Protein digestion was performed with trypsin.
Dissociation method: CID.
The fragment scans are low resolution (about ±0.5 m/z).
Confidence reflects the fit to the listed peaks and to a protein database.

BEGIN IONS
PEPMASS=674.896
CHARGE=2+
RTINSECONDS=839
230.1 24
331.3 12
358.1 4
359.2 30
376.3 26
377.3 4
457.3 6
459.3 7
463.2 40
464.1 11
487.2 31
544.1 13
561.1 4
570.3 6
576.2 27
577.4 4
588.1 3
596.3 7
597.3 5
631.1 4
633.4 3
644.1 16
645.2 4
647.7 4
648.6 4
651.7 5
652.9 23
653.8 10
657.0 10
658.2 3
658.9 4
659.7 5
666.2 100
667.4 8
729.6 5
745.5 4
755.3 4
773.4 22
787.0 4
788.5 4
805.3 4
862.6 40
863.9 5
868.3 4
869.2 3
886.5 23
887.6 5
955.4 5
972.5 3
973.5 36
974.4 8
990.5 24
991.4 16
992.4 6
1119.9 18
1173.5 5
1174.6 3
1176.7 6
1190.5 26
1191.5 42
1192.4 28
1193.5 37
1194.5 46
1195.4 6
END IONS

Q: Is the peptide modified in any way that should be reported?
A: Yes: a TMT 6/10/11-plex tag on the N-terminus and a TMT 6/10/11-plex tag on K8.

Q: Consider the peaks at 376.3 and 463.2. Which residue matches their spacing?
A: The peaks are 86.9 apart, matching serine (S) with residue mass 87.0.

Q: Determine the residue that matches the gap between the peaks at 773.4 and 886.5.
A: The spacing comes out at 113.1. That corresponds to leucine or isoleucine (L/I), residue mass 113.1.

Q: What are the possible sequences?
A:
- (tmt)-EQGQTLSK(tmt) 0.99

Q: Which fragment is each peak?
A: a1 331.3, b1 359.2, y1 376.3, y1 M+1 377.3, a2 459.3, y2 463.2, y2 M+1 464.1, b2 487.2, b3 544.1, y3 576.2, y3 M+1 577.4, p-18(2+) 666.2, b5-18 755.3, b5 773.4, y5-17 788.5, y6 862.6, b6-18 868.3, b6 886.5, b6 M+1 887.6, b7-18 955.4, y7-18 972.5, b7 973.5, b7 M+1 974.4, y7 990.5, y7 M+1 991.4

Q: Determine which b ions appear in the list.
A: b1, b2, b3, b5, b6 and b7.

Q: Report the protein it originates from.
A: Calcium/manganese antiporter SLC30A10 (Slc30a10, Q3UVU3, Mus musculus), residues 450 to 457.

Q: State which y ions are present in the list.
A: y1, y2, y3, y6 and y7.